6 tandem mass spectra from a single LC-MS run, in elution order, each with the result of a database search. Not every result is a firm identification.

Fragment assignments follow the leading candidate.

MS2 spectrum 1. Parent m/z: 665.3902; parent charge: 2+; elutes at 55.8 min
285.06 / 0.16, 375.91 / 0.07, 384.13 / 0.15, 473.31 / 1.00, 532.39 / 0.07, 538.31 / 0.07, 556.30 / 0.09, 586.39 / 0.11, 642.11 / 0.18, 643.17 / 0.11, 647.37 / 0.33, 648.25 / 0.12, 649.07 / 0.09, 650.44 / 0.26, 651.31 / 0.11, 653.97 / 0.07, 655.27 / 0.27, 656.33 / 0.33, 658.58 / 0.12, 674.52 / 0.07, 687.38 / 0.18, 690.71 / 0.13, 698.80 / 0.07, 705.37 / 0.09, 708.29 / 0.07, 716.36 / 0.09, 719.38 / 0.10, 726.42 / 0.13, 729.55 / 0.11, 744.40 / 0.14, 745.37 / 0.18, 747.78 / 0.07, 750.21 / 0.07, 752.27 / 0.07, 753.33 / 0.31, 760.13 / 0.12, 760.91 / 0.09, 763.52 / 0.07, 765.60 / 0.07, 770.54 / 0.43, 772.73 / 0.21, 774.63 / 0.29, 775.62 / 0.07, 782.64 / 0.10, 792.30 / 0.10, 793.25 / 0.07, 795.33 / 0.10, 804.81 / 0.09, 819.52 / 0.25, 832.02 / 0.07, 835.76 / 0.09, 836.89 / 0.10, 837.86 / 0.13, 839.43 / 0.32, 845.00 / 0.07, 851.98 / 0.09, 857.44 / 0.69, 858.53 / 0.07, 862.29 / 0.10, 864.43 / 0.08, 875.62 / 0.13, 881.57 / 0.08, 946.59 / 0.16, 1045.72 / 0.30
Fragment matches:
  473.31 y2
  586.39 y3
  687.38 y4
  774.63 y5
  875.62 y6
  946.59 y7
  1045.72 y8
  285.06 b2
  384.13 b3
  556.30 b5
  744.40 b7
  857.44 b8
  538.31 b5-H2O
  726.42 b7-H2O
  839.43 b8-H2O
  656.33 precursor-H2O++
  775.62 y5 iso1
Proposed peptide: FHVATSTLPK(+229.16) - firm
Elemental formula: C59[13C]4H101N14[15N]O16
Organism: Homo sapiens

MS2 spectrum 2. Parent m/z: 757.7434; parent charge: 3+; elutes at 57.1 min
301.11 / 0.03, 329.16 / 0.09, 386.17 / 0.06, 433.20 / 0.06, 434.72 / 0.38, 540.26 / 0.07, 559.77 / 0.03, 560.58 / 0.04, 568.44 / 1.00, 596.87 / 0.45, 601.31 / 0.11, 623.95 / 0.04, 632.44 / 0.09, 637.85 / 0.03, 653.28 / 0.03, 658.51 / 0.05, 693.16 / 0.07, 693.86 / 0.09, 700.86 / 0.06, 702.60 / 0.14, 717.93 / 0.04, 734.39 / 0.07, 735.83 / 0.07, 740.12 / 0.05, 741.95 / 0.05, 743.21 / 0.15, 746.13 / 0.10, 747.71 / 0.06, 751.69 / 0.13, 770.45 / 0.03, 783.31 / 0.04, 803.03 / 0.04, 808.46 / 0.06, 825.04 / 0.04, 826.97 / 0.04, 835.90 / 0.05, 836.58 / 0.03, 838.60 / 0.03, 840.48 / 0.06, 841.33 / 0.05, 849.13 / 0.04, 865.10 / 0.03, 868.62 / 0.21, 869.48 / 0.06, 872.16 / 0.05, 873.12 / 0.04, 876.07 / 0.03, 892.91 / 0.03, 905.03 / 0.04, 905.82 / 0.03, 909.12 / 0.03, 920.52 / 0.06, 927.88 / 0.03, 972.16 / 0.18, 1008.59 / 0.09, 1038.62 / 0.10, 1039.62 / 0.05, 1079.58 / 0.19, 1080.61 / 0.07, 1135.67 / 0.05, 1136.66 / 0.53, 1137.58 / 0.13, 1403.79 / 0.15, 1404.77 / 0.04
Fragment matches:
  601.31 y4
  658.51 y5
  868.62 y7
  434.72 y7++
  1038.62 y9
  1135.67 y10
  568.44 y10++
  596.87 y11++
  632.44 y12++
  717.93 y14++
  838.60 y17++
  972.16 y20++
  329.16 b1
  653.28 b5
  1008.59 b9
  1079.58 b10
  1136.66 b11
  1403.79 b14
  702.60 b14++
  741.95 b15-H2O++
  826.97 b17-H2O++
  869.48 y7 iso1
  1039.62 y9 iso1
  1080.61 b10 iso1
  1137.58 b11 iso1
  1404.77 b14 iso1
Proposed peptide: (+229.16)-VGPP(+15.99)GPSGNAGPP(+15.99)GPP(+15.99)GPAGK(+229.16) - fair

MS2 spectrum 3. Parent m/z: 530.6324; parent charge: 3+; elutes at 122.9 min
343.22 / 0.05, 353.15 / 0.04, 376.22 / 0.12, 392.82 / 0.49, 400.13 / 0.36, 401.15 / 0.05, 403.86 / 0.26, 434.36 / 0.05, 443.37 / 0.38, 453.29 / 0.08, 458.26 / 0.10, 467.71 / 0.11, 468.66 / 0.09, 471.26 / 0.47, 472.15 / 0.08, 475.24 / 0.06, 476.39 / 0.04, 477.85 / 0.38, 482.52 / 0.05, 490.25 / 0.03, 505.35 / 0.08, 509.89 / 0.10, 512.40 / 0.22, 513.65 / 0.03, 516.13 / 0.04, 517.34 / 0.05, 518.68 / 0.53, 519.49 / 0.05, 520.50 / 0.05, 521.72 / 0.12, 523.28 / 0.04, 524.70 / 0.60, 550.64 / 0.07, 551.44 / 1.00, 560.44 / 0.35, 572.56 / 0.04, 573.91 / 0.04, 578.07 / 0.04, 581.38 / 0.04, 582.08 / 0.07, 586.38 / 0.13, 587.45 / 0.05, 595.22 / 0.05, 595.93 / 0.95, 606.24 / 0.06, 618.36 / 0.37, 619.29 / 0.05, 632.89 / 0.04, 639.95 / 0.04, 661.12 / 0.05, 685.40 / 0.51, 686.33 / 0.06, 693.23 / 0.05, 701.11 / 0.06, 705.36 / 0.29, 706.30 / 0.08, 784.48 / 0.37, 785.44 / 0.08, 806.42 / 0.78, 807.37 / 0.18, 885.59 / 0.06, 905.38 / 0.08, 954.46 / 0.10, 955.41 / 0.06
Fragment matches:
  400.13 y3
  471.26 y4
  618.36 y5
  705.36 y6
  353.15 y6++
  806.42 y7
  403.86 y7++
  905.38 y8
  343.22 b1
  586.38 b3
  685.40 b4
  784.48 b5
  885.59 b6
  443.37 b6++
  560.44 b8++
  595.93 b9++
  954.46 b7-H2O
  477.85 b7-H2O++
  453.29 y8++ or y4-H2O
  524.70 precursor-H2O+++
  401.15 y3 iso1
  472.15 y4 iso1
  587.45 b3 iso1
  619.29 y5 iso1
  686.33 b4 iso1
  706.30 y6 iso1
  785.44 b5 iso1
  807.37 y7 iso1
  955.41 b7-H2O iso1
Proposed peptide: (+229.16)-IQ(+0.98)NVVTSFAPQR - good
Elemental formula: C68[13C]4H117N18[15N]O21
Organism: Homo sapiens

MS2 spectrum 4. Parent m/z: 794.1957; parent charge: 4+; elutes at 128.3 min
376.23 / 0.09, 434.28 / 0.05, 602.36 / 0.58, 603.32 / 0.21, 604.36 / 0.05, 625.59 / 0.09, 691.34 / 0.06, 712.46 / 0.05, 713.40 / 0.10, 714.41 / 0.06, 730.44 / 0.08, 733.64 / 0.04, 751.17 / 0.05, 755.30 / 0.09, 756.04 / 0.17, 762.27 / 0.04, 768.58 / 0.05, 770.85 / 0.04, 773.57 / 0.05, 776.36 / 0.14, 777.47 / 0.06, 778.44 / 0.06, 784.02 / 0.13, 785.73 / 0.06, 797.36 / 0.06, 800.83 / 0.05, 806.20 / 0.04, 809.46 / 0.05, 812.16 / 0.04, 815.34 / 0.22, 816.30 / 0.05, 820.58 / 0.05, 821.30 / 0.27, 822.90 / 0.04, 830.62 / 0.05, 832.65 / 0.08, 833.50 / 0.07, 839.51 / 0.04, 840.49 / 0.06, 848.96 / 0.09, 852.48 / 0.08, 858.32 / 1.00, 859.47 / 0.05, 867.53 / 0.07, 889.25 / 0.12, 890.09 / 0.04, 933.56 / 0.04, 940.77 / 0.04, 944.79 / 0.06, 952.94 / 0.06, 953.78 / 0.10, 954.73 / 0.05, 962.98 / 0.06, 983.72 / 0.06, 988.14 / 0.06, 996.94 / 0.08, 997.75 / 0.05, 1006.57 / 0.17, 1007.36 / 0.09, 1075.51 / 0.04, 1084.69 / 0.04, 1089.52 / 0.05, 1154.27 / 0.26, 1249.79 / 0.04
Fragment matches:
  376.23 y1
  602.36 y3
  730.44 y4
  867.53 y5
  434.28 y5++
  832.65 y12++
  1249.79 b10
  625.59 b10++
  755.30 b12++
  839.51 b14++
  889.25 b15++
  996.94 b17++
  712.46 y4-H2O
  713.40 b4 or y4-NH3
  815.34 b20+++ or y20-NH3+++
  603.32 y3 iso1
Proposed peptide: (+229.16)-LTLRPPSLAAPYAPVQSWQHQPEK(+229.16) with an M+1 precursor - fair; alternatively (+229.16)-LTLRPPSLAAPYAPVQSWQ(+0.98)HQPEK(+229.16) - speculative; alternatively (+229.16)-LTLRPPSLAAPYAPVQ(+0.98)SWQHQPEK(+229.16) - speculative
Organism: Homo sapiens

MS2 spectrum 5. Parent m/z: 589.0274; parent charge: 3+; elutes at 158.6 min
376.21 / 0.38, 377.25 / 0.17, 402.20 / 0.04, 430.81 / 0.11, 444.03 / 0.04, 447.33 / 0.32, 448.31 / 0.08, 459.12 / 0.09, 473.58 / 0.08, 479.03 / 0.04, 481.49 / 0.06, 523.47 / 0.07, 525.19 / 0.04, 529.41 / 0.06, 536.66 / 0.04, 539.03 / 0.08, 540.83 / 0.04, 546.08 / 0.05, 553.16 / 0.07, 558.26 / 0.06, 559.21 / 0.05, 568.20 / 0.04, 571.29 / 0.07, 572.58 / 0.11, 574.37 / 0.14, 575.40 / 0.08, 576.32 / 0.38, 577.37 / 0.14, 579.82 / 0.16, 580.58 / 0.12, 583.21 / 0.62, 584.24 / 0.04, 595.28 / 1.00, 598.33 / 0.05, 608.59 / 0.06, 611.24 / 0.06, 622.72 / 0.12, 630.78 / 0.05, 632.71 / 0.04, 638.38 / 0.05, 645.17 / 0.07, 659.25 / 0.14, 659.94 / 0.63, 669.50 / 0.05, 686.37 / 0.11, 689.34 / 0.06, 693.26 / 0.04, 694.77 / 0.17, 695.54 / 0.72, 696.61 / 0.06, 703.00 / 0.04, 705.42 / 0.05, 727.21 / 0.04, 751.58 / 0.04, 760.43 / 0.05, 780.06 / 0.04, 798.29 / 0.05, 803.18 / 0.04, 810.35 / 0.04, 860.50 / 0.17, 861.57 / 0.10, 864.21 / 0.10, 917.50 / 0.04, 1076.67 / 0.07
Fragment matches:
  376.21 y1
  576.32 y3
  689.34 y4
  402.20 y5++
  638.38 y9++
  694.77 y10++
  1076.67 b7
  595.28 b8++
  695.54 b10++
  583.21 precursor-H2O+++
  577.37 y3 iso1
Proposed peptide: (+229.16)-FLQ(+0.98)PFVNLLSK(+229.16) - tentative; alternatively (+229.16)-FLQPFVN(+0.98)LLSK(+229.16) - tentative

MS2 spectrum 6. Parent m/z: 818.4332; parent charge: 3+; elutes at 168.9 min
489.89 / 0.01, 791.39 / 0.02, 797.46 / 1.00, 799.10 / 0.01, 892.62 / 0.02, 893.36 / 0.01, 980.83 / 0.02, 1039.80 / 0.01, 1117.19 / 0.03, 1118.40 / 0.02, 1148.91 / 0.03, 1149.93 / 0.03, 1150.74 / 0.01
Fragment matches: -
Proposed peptide: (+229.16)-AYSFWLATIERSEM(+15.99)FK(+229.16) - tentative

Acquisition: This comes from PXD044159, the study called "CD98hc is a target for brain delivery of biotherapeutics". Source species: Homo sapiens. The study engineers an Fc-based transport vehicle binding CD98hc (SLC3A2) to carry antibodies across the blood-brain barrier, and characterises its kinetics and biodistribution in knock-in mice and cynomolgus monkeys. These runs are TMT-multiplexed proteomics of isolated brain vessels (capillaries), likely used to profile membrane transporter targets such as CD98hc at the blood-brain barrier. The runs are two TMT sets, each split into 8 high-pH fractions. Enzyme used for proteolysis: trypsin. Mass spectrometer: Orbitrap Fusion. Fragmentation method: CID. Fragment masses are of low resolution, good to about 0.5 m/z.